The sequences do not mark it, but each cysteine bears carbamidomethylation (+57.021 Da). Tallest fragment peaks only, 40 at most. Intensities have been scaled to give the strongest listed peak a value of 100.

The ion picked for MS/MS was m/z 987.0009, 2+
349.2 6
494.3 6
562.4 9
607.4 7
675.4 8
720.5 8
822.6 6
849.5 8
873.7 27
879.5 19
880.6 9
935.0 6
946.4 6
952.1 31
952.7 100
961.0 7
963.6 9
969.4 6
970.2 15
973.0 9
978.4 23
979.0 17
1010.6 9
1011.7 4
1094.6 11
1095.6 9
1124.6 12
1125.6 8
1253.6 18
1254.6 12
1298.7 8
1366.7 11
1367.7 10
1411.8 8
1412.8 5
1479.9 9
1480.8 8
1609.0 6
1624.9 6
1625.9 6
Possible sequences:
1. INHELLENMGFLNVSSR (prob. 99%)
Modified residues: none
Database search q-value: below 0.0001
Order taken from the database: I1-N2, N13-V14, S15-R17
Fragment assignments: 349.2 y3, 562.4 y5, 675.4 y6, 822.6 y7, 879.5 y8, 1010.6 y9, 1124.6 y10, 1253.6 y11, 1366.7 y12, 1479.9 y13, 1609.0 y14, 873.7 y15 2+, 494.3 b4, 607.4 b5, 720.5 b6, 849.5 b7, 963.6 b8, 1094.6 b9, 1298.7 b11, 1411.8 b12, 1624.9 b14, 946.4 b8-NH3, 978.4 precursor-H2O 2+, 880.6 y8 isotope, 1011.7 y9 isotope, 1095.6 b9 isotope, 1125.6 y10 isotope, 1254.6 y11 isotope, 1367.7 y12 isotope, 1412.8 b12 isotope, 1480.8 y13 isotope, 1625.9 b14 isotope

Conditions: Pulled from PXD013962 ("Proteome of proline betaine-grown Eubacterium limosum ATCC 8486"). Origin (species): Eubacterium limosum. Sample details: strain: ATCC 8486; material: cells; medium: defined medium with 50 mM proline betaine; treatment: growth substrate proline betaine. The protease used was trypsin. Spectra from Orbitrap Fusion. Low-resolution MS/MS; allow 0.5 m/z on fragment masses.